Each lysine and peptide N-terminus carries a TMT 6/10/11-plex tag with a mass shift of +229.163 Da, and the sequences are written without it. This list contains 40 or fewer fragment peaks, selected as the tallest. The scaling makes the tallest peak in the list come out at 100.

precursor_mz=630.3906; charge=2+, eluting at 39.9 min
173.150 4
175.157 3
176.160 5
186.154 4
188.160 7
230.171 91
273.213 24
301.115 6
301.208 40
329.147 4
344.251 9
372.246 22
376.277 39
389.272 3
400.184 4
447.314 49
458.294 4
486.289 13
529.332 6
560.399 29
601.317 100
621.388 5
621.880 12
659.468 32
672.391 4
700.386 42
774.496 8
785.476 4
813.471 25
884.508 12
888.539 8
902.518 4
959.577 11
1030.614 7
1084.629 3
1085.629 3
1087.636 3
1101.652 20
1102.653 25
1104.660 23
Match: AANDVIAK
Confidence: 99%
Modifications: only the fixed ones
Chemical formula: C50[13C]8H100N12[15N]2O16
Theoretical neutral mass: 1258.7651 Da
Error: +1.2 ppm
Matched intensity: 84%
Bonds covered: 7 of 7
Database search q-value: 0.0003
Organism: Drosophila melanogaster
Order taken from the database: none
Annotation: 230.171 whole tag, 273.213 a_1, 301.115 int AND, 301.208 b_1, 329.147 int NDV, 344.251 a_2, 372.246 b_2, 376.277 y_1, 400.184 int ANDV, 447.314 y_2, 458.294 a_3, 486.289 b_3, 560.399 y_3, 601.317 b_4, 621.388 precursor-18^2, 621.880 precursor-17^2, 659.468 y_4, 672.391 a_5, 700.386 b_5, 774.496 y_5, 785.476 a_6, 813.471 b_6, 884.508 b_7, 888.539 y_6, 959.577 y_7

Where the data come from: Species of origin: Drosophila melanogaster. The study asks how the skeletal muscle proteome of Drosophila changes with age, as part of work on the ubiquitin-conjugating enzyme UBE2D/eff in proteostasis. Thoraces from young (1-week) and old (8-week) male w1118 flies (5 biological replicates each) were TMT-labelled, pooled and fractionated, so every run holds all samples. For digestion, trypsin was used. Acquired on Orbitrap Fusion with HCD.